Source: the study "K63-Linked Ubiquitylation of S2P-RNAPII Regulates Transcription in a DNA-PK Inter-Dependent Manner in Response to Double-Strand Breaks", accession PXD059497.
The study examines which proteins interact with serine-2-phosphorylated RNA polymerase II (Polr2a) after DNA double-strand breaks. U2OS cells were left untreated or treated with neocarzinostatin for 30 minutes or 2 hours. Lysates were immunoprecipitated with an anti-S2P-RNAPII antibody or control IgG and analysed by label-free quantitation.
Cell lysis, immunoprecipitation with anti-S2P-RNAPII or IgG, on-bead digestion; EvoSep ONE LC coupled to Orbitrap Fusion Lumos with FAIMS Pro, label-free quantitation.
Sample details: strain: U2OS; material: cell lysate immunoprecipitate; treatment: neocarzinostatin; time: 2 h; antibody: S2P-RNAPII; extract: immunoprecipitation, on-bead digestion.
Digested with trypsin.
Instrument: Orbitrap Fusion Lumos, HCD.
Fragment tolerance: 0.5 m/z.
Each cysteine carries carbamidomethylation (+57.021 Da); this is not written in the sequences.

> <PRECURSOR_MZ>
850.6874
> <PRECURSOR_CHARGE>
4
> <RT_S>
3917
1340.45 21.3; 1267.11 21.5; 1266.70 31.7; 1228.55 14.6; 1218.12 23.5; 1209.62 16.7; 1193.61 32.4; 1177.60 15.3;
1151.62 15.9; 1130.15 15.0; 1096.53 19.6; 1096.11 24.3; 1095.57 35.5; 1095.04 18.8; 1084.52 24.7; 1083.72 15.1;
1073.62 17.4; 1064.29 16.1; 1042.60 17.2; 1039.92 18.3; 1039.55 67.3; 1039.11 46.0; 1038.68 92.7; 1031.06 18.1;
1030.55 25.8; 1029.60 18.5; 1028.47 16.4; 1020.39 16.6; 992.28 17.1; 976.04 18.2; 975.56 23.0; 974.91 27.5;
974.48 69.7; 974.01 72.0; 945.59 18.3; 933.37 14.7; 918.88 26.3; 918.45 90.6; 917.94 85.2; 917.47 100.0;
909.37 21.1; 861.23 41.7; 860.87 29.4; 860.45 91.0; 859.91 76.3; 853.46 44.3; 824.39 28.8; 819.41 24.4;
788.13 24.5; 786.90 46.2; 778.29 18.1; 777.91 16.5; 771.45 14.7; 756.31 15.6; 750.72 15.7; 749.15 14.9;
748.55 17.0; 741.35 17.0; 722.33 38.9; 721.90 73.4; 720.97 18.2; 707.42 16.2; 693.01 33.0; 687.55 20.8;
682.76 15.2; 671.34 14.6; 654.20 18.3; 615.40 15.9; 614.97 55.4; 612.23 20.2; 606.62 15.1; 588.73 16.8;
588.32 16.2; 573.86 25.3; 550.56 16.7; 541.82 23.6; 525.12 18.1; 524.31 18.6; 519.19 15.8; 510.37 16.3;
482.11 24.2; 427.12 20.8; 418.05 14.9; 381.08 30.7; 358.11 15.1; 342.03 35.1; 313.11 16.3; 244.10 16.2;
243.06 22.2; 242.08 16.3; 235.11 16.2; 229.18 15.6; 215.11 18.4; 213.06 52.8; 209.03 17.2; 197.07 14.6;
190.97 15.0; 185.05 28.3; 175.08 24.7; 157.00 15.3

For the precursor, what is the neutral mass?
Result 3398.720 Da; calc: (m/z − 1.00728) × 4.

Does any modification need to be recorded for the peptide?
No modifications to list.

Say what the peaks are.
y_1	175.08
y_10	1228.55
y_10++	614.97
y_12++	721.90
y_14++	860.45
y_15++	917.47
y_16++	974.01
y_17++	1038.68
y_17+++	693.01
y_18++	1095.57
b_4	427.12
b_7	756.31
b_11-H2O	1193.61
b_2-H2O or y_3++	209.03

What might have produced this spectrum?
EPSLKNSNPDEIEIDFETLKPSTLRELER
Reliability: near certain
Not ruled out: -